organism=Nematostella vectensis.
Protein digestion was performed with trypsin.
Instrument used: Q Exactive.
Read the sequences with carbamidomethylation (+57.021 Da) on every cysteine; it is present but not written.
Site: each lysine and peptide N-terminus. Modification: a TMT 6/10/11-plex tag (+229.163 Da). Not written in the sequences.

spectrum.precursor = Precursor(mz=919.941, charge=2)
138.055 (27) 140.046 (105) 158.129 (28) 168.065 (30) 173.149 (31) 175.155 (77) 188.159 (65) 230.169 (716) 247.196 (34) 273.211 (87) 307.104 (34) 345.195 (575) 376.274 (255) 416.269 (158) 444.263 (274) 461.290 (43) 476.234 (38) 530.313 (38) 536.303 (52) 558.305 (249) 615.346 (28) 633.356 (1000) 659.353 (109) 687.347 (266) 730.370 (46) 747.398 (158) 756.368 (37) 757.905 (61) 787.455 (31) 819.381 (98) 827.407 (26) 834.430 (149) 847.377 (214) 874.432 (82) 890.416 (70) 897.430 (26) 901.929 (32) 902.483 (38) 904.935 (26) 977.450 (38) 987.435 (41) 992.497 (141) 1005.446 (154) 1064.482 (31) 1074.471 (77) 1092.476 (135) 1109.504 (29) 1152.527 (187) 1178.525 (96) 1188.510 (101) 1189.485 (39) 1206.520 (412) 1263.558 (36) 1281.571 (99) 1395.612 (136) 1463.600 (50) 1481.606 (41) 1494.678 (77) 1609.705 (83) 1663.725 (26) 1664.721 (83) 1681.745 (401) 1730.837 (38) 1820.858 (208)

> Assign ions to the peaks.
230.169 = tag ion | 345.195 = b1 | 376.274 = y1 | 416.269 = a2 | 444.263 = b2 | 530.313 = a3 | 536.303 = y2 | 558.305 = b3 | 615.346 = y3-H2O | 633.356 = y3 | 659.353 = a4 | 687.347 = b4 | 730.370 = y4-NH3 | 747.398 = y4 | 819.381 = a5 | 834.430 = y5 | 847.377 = b5 | 977.450 = a7 | 987.435 = b7-H2O | 992.497 = y7 | 1005.446 = b7 | 1064.482 = a8 | 1074.471 = b8-H2O | 1092.476 = b8 | 1152.527 = y8 | 1178.525 = a9 | 1188.510 = b9-H2O | 1189.485 = b9-NH3 | 1206.520 = b9 | 1263.558 = y9-H2O | 1281.571 = y9 | 1395.612 = y10 | 1463.600 = b11 | 1494.678 = y11

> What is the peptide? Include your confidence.
DVNECASSNPCK, 0.99

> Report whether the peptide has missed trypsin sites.
Missed cleavages: none.

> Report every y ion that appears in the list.
y1, y2, y3, y4, y5, y7, y8, y9, y10 and y11.

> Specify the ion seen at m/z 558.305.
The m/z 558.305 peak is b3, meaning the first 3 residues (DVN), charge 1+.

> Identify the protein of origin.
EGF-like domain-containing protein (NEMVEDRAFT_v1g87929, A7RNQ6), residues 154 to 165.